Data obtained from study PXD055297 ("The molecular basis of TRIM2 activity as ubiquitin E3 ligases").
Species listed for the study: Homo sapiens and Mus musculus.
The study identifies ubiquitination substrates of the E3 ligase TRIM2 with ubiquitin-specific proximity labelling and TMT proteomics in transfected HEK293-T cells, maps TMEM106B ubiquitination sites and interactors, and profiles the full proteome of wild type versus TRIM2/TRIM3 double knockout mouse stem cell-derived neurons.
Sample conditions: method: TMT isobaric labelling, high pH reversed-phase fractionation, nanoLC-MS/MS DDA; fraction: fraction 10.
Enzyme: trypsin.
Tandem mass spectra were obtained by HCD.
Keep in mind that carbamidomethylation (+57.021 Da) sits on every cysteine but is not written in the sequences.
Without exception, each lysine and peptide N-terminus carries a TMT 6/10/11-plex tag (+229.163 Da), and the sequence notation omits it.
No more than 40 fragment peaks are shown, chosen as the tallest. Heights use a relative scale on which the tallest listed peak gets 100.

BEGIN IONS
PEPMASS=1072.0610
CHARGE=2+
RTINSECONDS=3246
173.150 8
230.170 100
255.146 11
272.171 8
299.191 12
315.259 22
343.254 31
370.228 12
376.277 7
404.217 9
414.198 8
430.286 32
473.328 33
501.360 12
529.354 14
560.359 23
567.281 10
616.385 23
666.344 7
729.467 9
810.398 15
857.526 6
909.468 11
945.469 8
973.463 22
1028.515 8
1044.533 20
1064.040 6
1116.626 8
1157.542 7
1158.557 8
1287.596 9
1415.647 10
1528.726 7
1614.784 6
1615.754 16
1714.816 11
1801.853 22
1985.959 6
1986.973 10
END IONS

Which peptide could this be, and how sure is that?
ISVSLQEEASGGPQTASPR
Certainty: 99%
Lower-ranked matches: none close

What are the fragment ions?
y2 at 272.171 | y11 at 1028.515 | y12 at 1157.542 | y16 at 1614.784 | b1 at 343.254 | b2 at 430.286 | b3 at 529.354 | b4 at 616.385 | b5 at 729.467 | b6 at 857.526 | y2-NH3 at 255.146 | a1 at 315.259 | a3 at 501.360 | whole tag at 230.170

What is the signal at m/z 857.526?
The ion b6 gives the peak at m/z 857.526; it corresponds to the first 6 residues (ISVSLQ), charge 1+.

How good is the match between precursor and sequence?
The m/z should be 1072.0633 in theory, so the error is -2.1 ppm.